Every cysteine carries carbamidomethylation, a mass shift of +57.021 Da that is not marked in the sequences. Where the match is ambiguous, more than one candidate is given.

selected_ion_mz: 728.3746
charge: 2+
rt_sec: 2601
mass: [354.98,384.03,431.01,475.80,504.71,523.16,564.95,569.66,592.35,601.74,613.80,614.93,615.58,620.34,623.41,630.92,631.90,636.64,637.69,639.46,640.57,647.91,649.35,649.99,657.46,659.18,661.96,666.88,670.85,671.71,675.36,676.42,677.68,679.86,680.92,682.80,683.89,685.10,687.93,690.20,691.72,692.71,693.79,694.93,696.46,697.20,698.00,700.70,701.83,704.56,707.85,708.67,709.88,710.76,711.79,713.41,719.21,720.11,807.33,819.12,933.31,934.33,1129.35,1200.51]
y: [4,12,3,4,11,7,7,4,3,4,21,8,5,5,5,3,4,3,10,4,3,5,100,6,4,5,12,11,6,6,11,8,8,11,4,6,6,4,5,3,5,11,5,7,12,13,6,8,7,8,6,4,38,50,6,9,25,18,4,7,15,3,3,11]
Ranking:
#1 TGPPAVNVASSEQAK [fairly high, 90%]
PTMs: none; Chemical formula: C61H102N18O23; Explained intensity: 23%; Bonds covered: 3 of 14; Residues whose order the peaks leave open: T1-P3, P4-V6, N7-A9, S10-K15
Identified fragments: 523.16 b6; 620.34 b7-NH3; 649.35 y6 or y13^2+; 807.33 b9; 933.31 y9; 934.33 y9 isotope; 1200.51 y12

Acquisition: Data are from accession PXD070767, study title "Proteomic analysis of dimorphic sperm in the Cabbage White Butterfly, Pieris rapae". Species sampled: Pieris rapae rapae. Digestion enzyme: trypsin. Acquired on Orbitrap Fusion Lumos with CID. Low-resolution MS/MS; allow 0.5 m/z on fragment masses.